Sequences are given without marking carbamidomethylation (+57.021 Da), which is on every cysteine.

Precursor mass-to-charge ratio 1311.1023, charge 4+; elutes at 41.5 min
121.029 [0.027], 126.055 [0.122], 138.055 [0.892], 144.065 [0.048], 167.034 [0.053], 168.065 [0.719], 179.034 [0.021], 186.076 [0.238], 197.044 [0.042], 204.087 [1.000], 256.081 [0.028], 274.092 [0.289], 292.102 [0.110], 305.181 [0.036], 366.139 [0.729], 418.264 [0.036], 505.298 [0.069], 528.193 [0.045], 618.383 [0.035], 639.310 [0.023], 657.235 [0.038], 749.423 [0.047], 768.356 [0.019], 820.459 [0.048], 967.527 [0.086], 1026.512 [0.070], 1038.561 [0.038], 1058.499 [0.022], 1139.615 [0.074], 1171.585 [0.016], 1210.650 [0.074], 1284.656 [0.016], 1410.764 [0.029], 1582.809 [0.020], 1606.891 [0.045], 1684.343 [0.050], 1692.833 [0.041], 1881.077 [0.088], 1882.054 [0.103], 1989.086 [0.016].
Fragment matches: nothing assigned
Proposed peptide: none found

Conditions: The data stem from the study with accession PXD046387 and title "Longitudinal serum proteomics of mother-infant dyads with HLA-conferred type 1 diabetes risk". Source species: Homo sapiens. Serum diluted in 8 M urea, reduced (DTT), alkylated (IAA), trypsin digested, SepPak desalted; 500 ng on EASY-nLC 1200 with 40 cm C18 column, Q Exactive HF, data-dependent top-15 HCD. The proteins had been digested by trypsin. Acquisition: HCD on Q Exactive HF.